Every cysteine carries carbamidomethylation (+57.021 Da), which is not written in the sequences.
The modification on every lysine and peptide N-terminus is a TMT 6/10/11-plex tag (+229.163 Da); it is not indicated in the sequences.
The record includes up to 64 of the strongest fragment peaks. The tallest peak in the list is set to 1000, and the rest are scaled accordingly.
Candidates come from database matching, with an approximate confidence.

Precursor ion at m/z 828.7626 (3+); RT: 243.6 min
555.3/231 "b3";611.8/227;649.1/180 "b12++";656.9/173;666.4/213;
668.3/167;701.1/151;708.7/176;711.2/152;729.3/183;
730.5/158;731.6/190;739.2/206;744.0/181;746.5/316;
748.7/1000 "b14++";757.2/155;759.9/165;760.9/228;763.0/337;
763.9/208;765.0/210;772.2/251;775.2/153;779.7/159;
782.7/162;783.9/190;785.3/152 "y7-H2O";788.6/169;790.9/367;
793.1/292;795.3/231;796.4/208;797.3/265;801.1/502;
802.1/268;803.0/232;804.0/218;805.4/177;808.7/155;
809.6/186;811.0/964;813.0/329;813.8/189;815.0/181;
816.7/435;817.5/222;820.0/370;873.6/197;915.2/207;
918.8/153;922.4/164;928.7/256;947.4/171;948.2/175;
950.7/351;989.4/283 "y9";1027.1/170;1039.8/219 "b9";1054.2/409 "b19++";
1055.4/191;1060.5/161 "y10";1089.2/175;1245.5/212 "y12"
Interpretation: VLILGSGGLSIGQAGEFDYSGSQ
Assignment confidence: 80%

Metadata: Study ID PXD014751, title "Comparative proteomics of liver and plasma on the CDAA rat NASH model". Source species: Rattus norvegicus. Recorded for this sample: strain: Han Wistar (RjHan:WI); time: 12 weeks on diet; diet: CDAA and CSAA animals mixed in one TMT plex. Cleavage enzyme: trypsin. MS/MS on Orbitrap Fusion Lumos, fragmentation by CID. MS2 resolution: low (0.5 m/z tolerance).